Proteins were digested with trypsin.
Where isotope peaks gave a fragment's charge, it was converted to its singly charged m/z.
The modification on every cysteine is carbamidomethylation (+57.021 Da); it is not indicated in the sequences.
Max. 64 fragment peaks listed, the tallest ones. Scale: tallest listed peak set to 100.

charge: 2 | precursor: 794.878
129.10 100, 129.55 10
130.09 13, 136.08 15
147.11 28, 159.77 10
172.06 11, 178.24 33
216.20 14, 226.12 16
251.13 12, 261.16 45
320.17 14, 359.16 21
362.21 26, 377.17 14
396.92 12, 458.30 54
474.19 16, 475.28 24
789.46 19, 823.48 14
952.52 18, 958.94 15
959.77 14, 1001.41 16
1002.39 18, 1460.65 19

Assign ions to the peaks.
147.11 y1, 261.16 y2, 362.21 y3, 475.28 y4, 789.46 y7, 952.52 y8, 1460.65 y12, 359.16 b3, 474.19 b4, 129.10 y1-H2O, 130.09 y1-NH3, 226.12 b2-H2O, 136.08 imm. Y

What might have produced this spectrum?
- KDDDYYNSLLTNK, very strong, 99%

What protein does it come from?
Phosphatidylserine decarboxylase proenzyme, mitochondrial (LOC113509045, A0A7E5X5Q1, Trichoplusia ni), residues 206 to 218.

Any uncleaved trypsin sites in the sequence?
missed=1; after K1.

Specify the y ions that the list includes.
y1, y2, y3, y4, y7, y8 and y12.